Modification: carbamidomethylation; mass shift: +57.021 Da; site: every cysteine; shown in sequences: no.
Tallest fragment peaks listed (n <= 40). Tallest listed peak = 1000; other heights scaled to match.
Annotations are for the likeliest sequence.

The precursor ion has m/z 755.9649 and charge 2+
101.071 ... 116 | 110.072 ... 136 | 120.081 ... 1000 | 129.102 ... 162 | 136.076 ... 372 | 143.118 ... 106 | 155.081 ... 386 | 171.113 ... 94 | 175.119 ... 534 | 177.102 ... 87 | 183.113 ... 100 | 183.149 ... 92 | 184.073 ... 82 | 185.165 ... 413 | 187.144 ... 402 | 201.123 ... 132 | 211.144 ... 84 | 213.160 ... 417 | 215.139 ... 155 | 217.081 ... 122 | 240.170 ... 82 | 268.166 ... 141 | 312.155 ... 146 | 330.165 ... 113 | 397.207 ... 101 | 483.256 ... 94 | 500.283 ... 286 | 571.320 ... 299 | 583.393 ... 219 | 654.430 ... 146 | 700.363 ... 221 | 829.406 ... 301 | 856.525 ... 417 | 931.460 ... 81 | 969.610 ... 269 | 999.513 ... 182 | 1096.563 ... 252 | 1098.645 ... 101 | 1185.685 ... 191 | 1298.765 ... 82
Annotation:
175.119 y1 +R
583.393 y5
654.430 y6 +A
856.525 y8 +TT
969.610 y9 +L
1098.645 y10 +E
1185.685 y11 +S
1298.765 y12 +L
213.160 b2 +LV
185.165 a2
312.155 LSE-H2O internal
330.165 LSE internal
Match: LVLSELTTAPIVVR
Match confidence: secure, 99%
Alternatives: none
Modified residues: none | Elemental formula: C69H123N17O20 | Explained intensity: 35% | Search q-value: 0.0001 | Protein: Transcription factor vib-1 (vib-1, Q9C2N1) | Position in protein: 317-330 | Taxon: Neurospora crassa | Order taken from the database: L1-V2, P10-V13

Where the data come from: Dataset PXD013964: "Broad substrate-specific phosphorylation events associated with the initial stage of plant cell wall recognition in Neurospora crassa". The sample was taken from Neurospora crassa. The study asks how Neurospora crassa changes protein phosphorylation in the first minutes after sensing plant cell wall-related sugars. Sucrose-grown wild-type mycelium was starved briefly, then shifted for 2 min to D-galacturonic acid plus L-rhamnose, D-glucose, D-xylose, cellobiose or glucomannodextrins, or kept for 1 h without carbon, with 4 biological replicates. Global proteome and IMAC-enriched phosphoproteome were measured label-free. Experimental condition: strain: FGSC 2489; genotype: wild type; medium: Vogel's salts, pre-grown on 2% sucrose; treatment: glucomannodextrins; dose: 2 mM; time: 2 minute. Proteolysis: trypsin. The mass spectrometer used for acquisition was Q Exactive.